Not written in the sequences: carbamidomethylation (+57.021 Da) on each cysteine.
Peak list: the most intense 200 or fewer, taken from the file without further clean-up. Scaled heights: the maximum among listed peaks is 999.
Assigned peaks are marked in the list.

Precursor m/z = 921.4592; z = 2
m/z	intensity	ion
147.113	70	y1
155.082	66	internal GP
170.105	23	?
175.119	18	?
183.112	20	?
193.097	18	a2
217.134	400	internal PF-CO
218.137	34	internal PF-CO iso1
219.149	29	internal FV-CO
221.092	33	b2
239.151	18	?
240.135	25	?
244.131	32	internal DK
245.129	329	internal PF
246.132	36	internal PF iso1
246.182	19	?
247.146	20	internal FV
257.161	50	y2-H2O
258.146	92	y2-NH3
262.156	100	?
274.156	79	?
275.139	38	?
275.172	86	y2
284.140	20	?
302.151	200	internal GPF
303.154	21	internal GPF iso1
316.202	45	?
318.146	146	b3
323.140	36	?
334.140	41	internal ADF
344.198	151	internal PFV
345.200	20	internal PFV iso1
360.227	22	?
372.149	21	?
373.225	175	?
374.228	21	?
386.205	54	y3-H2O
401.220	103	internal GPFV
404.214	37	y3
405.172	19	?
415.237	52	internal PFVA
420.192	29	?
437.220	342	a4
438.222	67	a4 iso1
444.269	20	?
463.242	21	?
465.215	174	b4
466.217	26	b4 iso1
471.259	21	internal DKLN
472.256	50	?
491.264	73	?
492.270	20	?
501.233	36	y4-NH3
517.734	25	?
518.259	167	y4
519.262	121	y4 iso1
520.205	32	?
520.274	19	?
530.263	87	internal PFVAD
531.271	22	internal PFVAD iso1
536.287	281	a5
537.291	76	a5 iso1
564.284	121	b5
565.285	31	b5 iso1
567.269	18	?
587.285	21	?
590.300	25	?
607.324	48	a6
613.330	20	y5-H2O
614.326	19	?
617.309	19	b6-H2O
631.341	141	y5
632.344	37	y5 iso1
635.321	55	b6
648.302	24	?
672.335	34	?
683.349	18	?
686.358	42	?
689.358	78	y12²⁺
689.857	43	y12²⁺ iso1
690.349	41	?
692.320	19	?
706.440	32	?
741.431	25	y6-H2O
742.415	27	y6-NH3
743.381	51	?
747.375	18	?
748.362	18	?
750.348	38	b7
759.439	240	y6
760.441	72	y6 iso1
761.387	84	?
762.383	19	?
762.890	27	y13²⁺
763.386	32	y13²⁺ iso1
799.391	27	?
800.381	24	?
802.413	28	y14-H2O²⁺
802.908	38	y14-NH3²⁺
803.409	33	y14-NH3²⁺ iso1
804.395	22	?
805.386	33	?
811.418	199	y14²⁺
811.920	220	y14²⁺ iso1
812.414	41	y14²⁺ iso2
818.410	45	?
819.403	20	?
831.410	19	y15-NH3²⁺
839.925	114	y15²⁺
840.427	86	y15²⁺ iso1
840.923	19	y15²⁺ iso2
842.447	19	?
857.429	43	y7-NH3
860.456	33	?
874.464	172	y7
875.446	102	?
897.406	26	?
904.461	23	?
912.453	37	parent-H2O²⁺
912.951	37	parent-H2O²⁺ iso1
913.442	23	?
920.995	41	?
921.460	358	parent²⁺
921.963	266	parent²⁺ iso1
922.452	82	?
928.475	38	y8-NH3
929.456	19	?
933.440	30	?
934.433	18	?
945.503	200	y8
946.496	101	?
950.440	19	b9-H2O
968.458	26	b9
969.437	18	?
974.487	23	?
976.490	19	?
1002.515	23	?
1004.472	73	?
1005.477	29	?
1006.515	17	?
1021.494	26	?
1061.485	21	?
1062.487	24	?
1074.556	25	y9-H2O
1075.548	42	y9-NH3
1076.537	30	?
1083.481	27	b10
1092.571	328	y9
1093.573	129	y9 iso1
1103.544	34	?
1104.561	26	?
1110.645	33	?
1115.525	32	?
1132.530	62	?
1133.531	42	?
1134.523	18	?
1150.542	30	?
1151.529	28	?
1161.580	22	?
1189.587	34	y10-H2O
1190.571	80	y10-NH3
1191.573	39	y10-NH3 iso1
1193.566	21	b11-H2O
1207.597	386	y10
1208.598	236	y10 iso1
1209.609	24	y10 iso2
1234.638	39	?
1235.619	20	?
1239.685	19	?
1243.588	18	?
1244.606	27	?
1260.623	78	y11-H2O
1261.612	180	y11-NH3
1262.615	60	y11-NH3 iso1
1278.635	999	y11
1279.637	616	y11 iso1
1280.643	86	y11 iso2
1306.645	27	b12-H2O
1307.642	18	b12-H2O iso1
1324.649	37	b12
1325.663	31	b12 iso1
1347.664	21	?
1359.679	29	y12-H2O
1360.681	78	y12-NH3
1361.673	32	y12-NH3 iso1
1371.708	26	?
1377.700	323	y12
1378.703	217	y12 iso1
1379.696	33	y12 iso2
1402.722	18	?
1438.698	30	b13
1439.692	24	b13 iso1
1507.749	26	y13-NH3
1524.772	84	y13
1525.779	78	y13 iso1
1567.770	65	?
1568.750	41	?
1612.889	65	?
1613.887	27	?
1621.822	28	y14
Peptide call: YGPFVADFADKLNEQK
Posterior probability: 0.99
Calculated monoisotopic mass: 1840.8996 Da
Bonds covered: 15 of 15
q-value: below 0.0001
Protein match: ATP synthase peripheral stalk subunit b, mitochondrial (ATP5PB, P24539)
Taxon: Homo sapiens
Measured neutral mass: 1840.904 Da
Residues whose order the peaks leave open: none

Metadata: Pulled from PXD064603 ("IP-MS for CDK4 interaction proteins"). The sample analysed here came from Homo sapiens. Enzyme: trypsin. The mass spectrometer used was Orbitrap Fusion Lumos, with HCD as the fragmentation method.